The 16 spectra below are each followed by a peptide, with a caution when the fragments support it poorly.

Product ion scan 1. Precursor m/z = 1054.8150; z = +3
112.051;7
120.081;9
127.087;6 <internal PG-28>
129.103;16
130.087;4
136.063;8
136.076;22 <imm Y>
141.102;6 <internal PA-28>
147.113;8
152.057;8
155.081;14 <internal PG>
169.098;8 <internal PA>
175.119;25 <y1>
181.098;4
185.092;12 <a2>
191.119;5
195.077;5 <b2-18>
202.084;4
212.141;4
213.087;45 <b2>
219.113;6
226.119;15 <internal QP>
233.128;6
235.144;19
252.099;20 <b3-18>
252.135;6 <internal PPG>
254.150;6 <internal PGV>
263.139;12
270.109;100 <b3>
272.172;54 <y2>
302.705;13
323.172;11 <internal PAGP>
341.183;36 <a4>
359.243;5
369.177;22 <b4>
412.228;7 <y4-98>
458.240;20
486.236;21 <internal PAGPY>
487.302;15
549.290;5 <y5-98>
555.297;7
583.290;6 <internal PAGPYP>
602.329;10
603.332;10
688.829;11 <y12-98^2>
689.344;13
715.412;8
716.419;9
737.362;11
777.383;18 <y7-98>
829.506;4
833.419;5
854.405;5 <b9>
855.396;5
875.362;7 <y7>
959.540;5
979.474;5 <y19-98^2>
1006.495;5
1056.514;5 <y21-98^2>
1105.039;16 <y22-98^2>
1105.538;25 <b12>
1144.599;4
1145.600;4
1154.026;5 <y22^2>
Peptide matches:
#1 DPGVPAGPYPPGPPSGVSGPPYNQPMHAS[+79.9663]PR as its M+2 isotope, 90%

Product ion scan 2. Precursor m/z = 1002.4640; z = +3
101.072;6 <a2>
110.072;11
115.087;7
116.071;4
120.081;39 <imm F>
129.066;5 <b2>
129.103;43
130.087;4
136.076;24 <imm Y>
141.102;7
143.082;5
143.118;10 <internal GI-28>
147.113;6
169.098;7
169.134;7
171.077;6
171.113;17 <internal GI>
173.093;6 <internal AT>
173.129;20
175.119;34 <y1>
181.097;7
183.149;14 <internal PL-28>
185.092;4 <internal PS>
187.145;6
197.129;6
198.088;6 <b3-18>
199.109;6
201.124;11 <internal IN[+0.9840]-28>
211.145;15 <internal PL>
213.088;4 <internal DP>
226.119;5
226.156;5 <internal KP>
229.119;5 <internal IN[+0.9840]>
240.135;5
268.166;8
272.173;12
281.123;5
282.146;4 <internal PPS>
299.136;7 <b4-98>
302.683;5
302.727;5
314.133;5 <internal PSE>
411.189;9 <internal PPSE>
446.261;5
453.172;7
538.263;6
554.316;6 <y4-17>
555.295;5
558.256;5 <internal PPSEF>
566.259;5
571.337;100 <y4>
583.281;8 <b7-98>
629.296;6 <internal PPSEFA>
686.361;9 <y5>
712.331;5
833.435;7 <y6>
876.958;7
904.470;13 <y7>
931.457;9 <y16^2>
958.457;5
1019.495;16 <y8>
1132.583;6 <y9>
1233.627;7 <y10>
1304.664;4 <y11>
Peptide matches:
#1 AGST[+79.9663]NGIN[+0.9840]GYKPPSEFATLDAFDPLWR, 30%
#2 AGS[+79.9663]TNGINGYKPPSEFATLDAFDPLWR as its M+1 isotope, 25%
#3 AGSTNGINGY[+79.9663]KPPSEFATLDAFDPLWR as its M+1 isotope, 15%
#4 AGST[+79.9663]NGINGYKPPSEFATLDAFDPLWR as its M+1 isotope, 5%
#5 anything else, 25%

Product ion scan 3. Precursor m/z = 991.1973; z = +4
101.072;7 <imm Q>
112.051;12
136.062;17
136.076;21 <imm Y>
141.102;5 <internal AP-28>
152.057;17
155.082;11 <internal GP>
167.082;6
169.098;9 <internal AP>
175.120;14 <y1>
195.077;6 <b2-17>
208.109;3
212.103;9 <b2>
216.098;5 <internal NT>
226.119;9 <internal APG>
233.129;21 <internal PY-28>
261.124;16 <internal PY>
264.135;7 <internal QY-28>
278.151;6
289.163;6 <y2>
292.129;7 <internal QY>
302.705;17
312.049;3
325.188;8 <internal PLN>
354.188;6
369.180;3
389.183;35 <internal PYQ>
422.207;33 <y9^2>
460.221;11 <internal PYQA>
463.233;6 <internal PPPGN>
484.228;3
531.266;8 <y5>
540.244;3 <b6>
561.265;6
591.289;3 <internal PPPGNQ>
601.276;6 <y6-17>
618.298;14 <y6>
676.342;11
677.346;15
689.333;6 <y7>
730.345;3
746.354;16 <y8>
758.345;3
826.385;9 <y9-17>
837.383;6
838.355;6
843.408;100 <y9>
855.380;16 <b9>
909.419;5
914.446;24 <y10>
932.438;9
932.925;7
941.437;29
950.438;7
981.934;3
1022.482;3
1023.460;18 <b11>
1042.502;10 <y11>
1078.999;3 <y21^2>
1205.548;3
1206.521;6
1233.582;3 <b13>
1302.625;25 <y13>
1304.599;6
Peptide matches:
#1 NPSGPSPM[+15.9949]APAPLNTTSS[+79.9663]PPPGNQYTPYQAPGASGANNR as its M+2 isotope, 40%
#2 NPSGPSPM[+15.9949]APAPLNTTSSPPPGNQYT[+79.9663]PYQAPGASGANNR as its M+2 isotope, 15%
#3 NPSGPSPM[+15.9949]APAPLNTTS[+79.9663]SPPPGNQYTPYQAPGASGANNR as its M+2 isotope, 10%
#4 NPSGPSPM[+15.9949]APAPLNTTSSPPPGNQY[+79.9663]TPYQAPGASGANNR as its M+2 isotope, 10%
#5 anything else, 25%

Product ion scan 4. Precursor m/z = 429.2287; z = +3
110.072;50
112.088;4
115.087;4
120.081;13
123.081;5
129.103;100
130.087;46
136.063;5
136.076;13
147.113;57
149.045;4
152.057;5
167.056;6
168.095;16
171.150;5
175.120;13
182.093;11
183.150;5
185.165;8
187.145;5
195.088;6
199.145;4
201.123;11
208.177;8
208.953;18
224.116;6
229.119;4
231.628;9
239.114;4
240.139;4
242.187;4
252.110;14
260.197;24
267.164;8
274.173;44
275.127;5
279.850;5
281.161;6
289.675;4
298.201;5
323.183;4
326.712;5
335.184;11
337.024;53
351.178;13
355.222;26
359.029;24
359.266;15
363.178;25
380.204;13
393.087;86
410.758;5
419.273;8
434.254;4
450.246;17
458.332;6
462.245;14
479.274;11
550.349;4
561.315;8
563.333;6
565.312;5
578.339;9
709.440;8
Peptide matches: no confident match

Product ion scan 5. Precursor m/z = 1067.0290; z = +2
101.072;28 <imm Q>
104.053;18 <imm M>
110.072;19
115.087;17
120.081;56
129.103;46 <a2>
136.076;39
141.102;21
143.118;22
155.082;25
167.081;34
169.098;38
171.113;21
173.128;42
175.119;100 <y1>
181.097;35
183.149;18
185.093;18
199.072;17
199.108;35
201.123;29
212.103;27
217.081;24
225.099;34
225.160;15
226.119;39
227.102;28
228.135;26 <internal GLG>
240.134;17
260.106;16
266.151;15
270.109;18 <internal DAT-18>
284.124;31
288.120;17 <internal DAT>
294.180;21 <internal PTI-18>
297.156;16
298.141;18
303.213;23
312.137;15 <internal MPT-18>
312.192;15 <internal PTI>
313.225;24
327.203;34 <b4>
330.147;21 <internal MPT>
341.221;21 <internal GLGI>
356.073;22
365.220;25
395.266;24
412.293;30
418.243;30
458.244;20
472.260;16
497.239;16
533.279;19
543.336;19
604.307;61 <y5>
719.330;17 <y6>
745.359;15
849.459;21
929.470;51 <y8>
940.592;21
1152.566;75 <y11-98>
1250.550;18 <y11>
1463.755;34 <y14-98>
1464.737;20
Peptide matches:
#1 VGLGIMPTIPGS[+79.9663]PIDATQER as its M+1 isotope, 90%

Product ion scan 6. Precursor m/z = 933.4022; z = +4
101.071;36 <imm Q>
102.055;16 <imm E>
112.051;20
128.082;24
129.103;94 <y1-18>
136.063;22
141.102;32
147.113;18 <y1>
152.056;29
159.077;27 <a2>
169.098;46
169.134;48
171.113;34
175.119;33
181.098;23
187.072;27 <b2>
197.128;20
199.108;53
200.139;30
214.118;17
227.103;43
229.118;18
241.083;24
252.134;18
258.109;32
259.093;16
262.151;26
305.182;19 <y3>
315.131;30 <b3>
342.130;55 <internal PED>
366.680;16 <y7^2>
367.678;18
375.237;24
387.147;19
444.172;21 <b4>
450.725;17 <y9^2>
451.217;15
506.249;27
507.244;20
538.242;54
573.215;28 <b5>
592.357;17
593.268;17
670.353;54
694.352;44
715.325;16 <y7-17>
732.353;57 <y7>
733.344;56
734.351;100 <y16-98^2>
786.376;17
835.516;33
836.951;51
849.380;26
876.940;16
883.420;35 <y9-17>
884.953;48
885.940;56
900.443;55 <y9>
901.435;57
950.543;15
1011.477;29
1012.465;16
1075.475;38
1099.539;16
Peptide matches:
#1 DAQEEVEAPVPEDSHNADETAGSAT[+79.9663]PTPAPESNGTK as its M+2 isotope, 35%
#2 DAQEEVEAPVPEDSHNADETAGS[+79.9663]ATPTPAPESNGTK as its M+2 isotope, 15%
#3 DAQEEVEAPVPEDS[+79.9663]HNADETAGSATPTPAPESNGTK as its M+2 isotope, 15%
#4 DAQEEVEAPVPEDSHNADETAGSATPT[+79.9663]PAPESNGTK as its M+2 isotope, 10%
#5 anything else, 25%

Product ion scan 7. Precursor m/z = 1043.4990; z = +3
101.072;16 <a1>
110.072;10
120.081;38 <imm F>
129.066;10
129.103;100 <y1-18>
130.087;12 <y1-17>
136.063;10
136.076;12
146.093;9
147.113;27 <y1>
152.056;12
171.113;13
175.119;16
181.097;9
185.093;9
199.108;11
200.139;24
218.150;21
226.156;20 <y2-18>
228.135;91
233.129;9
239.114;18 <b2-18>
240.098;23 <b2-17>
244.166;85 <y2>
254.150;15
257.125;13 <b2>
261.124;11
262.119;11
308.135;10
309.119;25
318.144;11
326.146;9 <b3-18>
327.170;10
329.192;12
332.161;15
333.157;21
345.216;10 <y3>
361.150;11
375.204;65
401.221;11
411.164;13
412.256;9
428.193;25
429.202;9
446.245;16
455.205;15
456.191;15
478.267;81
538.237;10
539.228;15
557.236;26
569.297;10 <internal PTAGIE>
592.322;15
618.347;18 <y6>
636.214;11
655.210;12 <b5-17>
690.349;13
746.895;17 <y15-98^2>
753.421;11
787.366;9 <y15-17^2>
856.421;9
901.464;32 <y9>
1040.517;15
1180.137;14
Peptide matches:
#1 QQSFT[+79.9663]PTAGIELAIPSRPAT[+79.9663]PADATTTPK as its M+1 isotope, 30%
#2 QQSFT[+79.9663]PTAGIELAIPS[+79.9663]RPATPADATTTPK as its M+1 isotope, 25%
#3 QQS[+79.9663]FTPTAGIELAIPSRPAT[+79.9663]PADATTTPK as its M+1 isotope, 15%
#4 QQS[+79.9663]FTPTAGIELAIPS[+79.9663]RPATPADATTTPK as its M+1 isotope, 15%
#5 anything else, 15%

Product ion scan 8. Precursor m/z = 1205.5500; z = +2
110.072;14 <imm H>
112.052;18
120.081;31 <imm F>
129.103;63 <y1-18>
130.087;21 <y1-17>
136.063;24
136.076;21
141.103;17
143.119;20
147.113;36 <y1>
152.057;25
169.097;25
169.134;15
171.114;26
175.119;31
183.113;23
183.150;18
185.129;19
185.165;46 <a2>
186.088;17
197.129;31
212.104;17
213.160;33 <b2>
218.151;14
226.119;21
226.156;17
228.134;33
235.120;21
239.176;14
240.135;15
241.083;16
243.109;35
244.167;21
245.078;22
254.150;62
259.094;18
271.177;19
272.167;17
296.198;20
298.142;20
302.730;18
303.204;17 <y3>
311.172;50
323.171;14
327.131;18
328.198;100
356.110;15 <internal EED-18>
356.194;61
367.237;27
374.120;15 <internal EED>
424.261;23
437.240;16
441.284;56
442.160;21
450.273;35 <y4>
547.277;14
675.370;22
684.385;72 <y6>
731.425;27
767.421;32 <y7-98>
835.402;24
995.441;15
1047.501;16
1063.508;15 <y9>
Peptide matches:
#1 LVEEDENDTITSPTT[+79.9663]PHFGVK as its M+1 isotope, 75%
#2 anything else, 25%

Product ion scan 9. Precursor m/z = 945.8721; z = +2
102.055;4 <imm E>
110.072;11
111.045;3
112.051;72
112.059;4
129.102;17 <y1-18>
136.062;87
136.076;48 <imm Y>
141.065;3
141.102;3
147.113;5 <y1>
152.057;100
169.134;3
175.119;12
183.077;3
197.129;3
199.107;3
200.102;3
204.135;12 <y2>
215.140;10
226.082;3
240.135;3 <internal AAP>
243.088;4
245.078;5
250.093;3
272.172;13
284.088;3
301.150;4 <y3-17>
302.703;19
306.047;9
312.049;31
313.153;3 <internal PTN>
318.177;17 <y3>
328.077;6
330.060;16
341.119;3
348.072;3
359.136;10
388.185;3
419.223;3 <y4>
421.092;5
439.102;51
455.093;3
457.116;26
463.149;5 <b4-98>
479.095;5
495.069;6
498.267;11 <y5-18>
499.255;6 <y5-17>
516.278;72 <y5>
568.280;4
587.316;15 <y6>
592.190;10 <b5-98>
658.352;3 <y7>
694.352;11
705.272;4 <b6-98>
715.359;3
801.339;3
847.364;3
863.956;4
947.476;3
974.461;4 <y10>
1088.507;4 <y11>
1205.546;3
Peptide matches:
#1 YS[+79.9663]DDELNNDSAAPTNGK, 98%

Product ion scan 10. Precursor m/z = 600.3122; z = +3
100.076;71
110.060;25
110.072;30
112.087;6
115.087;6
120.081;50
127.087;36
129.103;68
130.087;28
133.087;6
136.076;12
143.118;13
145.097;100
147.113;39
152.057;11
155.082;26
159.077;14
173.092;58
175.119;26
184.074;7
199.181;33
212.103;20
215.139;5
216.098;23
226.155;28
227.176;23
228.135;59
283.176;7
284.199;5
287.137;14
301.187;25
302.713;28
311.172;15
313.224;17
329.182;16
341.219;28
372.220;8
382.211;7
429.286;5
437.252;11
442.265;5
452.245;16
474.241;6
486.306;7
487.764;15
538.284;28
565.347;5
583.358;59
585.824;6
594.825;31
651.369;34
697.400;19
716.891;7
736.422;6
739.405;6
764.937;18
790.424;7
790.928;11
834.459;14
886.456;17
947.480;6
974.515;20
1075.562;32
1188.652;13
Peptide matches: no confident match

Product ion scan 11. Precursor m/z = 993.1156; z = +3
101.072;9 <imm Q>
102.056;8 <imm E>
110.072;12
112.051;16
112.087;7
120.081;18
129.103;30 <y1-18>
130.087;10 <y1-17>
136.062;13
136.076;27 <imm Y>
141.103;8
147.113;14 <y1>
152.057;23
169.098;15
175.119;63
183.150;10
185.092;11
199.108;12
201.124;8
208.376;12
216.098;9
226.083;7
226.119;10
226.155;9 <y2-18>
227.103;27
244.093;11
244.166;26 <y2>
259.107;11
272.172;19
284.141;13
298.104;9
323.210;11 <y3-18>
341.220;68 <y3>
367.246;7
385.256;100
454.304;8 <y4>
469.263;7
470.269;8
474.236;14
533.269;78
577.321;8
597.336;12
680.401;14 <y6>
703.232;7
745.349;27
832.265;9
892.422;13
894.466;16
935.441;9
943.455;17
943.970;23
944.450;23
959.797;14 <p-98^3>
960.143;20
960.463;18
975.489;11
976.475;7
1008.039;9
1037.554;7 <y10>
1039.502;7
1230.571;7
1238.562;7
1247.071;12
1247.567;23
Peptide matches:
#1 GTNGS[+79.9663]SYASSLGQSSTMEISQAAPELPPK as its M+2 isotope, 10%
#2 GTNGSS[+79.9663]YASSLGQSSTMEISQAAPELPPK as its M+2 isotope, 10%
#3 GTN[+0.9840]GS[+79.9663]SYASSLGQSSTMEISQAAPELPPK as its M+1 isotope, 10%
#4 GT[+79.9663]NGSSYASSLGQSSTMEISQAAPELPPK as its M+2 isotope, 5%
#5 anything else, 65%

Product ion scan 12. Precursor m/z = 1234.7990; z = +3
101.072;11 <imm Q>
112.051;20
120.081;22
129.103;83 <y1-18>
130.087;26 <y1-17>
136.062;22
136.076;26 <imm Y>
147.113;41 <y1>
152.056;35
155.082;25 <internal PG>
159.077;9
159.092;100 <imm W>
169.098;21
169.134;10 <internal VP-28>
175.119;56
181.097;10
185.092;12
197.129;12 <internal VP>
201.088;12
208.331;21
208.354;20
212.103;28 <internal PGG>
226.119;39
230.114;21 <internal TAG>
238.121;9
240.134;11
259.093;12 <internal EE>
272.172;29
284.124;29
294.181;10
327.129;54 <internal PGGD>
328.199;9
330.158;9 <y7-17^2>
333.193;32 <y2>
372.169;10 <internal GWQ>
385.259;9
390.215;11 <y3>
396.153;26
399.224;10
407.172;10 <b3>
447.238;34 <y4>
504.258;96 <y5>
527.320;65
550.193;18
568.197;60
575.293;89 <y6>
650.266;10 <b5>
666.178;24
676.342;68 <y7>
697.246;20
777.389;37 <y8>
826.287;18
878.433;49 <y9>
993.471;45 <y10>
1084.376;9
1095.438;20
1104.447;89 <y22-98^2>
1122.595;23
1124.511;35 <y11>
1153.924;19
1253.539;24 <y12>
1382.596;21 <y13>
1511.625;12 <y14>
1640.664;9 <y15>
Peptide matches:
#1 YGWQDESENMGVPGGDS[+79.9663]GDEEEEMDTTTAGGGWK as its M+1 isotope, 80%
#2 YGWQDES[+79.9663]ENMGVPGGDSGDEEEEMDTTTAGGGWK as its M+1 isotope, 20%

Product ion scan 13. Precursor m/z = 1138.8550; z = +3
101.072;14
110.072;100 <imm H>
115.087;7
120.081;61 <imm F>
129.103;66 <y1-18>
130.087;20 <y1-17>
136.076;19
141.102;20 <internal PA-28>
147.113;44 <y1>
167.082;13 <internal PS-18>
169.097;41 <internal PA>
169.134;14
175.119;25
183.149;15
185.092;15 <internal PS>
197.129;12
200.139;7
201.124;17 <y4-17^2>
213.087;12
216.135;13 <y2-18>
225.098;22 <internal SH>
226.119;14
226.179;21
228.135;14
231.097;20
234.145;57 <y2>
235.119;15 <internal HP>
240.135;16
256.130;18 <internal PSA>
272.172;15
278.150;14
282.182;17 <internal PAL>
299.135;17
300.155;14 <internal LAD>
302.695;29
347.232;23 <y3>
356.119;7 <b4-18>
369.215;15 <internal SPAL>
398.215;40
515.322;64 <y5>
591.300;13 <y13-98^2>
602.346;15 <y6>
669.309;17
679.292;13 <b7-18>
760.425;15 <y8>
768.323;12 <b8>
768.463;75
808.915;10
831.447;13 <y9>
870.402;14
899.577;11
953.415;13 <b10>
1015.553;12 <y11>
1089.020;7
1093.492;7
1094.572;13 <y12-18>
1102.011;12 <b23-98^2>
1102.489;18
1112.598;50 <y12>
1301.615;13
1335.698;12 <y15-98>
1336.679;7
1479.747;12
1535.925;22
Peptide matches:
#1 GNDSVSHANAFSLLADAGDHPGS[+79.9663]PPSASASPALSK as its M+2 isotope, 45%
#2 GNDSVSHANAFS[+79.9663]LLADAGDHPGSPPSASASPALSK as its M+2 isotope, 40%

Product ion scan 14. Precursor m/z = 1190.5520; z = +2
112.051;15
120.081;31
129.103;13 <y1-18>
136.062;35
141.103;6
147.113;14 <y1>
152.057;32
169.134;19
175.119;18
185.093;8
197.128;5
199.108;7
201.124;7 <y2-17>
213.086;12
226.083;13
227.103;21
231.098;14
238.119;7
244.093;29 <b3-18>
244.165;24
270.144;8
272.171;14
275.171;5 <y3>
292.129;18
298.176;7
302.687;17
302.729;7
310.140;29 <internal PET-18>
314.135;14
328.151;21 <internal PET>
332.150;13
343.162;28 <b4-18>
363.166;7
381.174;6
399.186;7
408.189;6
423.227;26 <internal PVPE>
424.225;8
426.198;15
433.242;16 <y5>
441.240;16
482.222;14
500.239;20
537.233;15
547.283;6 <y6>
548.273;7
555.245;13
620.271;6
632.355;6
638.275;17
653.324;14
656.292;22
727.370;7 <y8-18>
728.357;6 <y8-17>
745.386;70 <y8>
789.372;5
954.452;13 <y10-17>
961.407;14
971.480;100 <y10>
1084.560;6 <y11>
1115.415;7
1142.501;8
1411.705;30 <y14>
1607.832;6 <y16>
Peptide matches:
#1 SSSVTET[+79.9663]PVPETIPEPTNGTGAK as its M+1 isotope, 50%
#2 S[+79.9663]SSVTETPVPETIPEPTNGTGAK as its M+1 isotope, 15%
#3 SSS[+79.9663]VTETPVPETIPEPTNGTGAK as its M+1 isotope, 10%
#4 SS[+79.9663]SVTETPVPETIPEPTNGTGAK as its M+1 isotope, 5%
#5 anything else, 20%

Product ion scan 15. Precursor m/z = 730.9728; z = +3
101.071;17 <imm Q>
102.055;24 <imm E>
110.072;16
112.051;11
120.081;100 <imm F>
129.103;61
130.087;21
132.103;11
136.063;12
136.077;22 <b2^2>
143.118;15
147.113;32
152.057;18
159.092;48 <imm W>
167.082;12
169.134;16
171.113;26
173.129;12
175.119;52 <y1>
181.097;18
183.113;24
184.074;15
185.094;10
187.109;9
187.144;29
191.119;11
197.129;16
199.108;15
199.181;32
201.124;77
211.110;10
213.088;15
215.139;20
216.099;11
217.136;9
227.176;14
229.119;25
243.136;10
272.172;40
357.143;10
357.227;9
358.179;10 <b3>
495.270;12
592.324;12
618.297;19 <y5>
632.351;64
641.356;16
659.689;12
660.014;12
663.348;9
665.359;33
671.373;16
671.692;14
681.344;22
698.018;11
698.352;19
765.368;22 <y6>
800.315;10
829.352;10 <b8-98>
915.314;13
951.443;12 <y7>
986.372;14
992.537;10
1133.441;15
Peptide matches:
#1 RNSSGES[+79.9663]EPTNWFNQSNR as its M+1 isotope, 40%
#2 RNSS[+79.9663]GESEPTNWFNQSNR as its M+1 isotope, 15%
#3 RNSSGESEPT[+79.9663]NWFNQSNR as its M+1 isotope, 5%
#4 anything else, 40%

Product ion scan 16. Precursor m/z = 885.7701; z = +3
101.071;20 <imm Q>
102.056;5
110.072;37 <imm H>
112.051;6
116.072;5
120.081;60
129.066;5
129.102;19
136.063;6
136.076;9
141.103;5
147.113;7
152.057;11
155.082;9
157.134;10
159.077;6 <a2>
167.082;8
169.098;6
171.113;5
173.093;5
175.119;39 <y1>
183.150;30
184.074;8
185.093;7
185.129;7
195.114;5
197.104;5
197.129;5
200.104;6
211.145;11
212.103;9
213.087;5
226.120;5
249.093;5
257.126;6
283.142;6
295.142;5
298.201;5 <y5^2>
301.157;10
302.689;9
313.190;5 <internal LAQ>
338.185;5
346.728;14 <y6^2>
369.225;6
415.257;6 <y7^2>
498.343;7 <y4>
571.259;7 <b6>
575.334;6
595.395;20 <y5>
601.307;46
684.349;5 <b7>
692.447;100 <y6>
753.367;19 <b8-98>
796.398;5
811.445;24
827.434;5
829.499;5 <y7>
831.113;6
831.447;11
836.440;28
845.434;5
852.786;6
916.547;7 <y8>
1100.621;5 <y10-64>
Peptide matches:
#1 DANGGRIS[+79.9663]PTLAQQTM[+15.9949]SHPPPLLR as its M+2 isotope, 75%
#2 DANGGRISPT[+79.9663]LAQQTM[+15.9949]SHPPPLLR as its M+2 isotope, 5%
#3 anything else, 20%

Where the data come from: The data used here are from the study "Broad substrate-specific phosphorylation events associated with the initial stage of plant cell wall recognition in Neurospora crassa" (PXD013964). The sample analysed here came from Neurospora crassa. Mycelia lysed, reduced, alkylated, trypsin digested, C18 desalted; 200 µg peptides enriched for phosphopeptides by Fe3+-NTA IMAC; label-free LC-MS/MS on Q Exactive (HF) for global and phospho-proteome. Protease used: trypsin.